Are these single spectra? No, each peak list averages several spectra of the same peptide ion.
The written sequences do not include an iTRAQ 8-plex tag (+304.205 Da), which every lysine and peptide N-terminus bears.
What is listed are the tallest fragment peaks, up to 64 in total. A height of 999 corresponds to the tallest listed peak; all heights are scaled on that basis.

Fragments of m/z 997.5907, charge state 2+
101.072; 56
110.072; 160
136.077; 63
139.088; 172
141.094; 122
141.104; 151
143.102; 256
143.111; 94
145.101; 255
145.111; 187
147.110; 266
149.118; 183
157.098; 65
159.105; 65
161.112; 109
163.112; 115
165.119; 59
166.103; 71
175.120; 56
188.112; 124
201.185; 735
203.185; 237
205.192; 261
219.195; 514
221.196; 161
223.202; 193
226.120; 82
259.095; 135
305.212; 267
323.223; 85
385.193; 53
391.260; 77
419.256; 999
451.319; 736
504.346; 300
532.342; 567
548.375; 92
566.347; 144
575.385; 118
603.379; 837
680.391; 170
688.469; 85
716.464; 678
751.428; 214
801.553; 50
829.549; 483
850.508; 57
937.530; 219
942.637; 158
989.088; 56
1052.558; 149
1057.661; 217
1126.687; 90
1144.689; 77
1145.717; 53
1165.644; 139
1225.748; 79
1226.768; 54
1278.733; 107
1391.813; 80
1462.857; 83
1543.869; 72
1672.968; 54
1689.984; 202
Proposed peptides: {"NLALLLDSVANDK": "very strong"}
PTMs: only the fixed ones | Monoisotopic mass: 1993.1669 Da | Explained intensity: 57% | Order not shown by the fragments: none
Fragment assignments: y1 at 451.319 | y2 at 566.347 | y3 at 680.391 | y4 at 751.428 | y6 at 937.530 | y7 at 1052.558 | y8 at 1165.644 | y9 at 1278.733 | y10 at 1391.813 | y11 at 1462.857 | b1 at 419.256 | b2 at 532.342 | b3 at 603.379 | b4 at 716.464 | b5 at 829.549 | b6 at 942.637 | b7 at 1057.661 | b8 at 1144.689 | b12 at 1543.869 | b8-H2O at 1126.687 | b9-H2O at 1225.748 | a1 at 391.260 | a2 at 504.346 | a3 at 575.385 | a4 at 688.469 | a5 at 801.553 | precursor-NH3(2+) at 989.088 | intact tag at 305.212 | b9-H2O 13C at 1226.768

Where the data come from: The analysed material came from Escherichia coli. Precursors were fragmented using HCD.